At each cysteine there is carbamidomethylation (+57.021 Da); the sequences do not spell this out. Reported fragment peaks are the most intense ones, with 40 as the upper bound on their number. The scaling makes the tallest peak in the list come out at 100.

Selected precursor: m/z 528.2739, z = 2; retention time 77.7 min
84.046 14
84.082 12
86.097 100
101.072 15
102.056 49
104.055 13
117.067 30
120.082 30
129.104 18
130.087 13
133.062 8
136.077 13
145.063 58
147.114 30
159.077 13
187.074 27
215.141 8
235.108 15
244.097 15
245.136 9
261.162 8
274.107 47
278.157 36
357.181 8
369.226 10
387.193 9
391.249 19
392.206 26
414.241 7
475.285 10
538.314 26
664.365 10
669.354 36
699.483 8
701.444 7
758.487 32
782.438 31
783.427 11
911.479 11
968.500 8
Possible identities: {"SGELMFLMK": "99%"}
PTMs: none
Chemical formula: C47H78N10O13S2
Calculated mass: 1054.5191 Da
Mass error: +13.4 ppm
Backbone bonds with an ion: 7 of 8
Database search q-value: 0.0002
Measured neutral mass: 1054.533 Da
Order not shown by the fragments: F6-L7
Annotation:
immonium L/I: 86.10
b2: 145.06
immonium E: 102.06
b3: 274.11
y5: 669.35
y2: 278.16
y6: 782.44
immonium F: 120.08
y1: 147.11
a2: 117.07
int(GE): 187.07
y4: 538.31
int(LMF): 392.21
y1-H2O: 129.10
immonium E-H2O: 84.05
immonium M: 104.06
int(GE-CO): 159.08
y1-NH3: 130.09
immonium K-NH3: 84.08
y7: 911.48
int(LM): 245.14
b4: 387.19
int(FL): 261.16
y8: 968.50

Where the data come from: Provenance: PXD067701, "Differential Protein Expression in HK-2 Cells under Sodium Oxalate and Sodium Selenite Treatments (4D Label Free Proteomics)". Sample: Homo sapiens. Digestion of the proteins employed trypsin. Instrument: Q Exactive (fragmentation by HCD).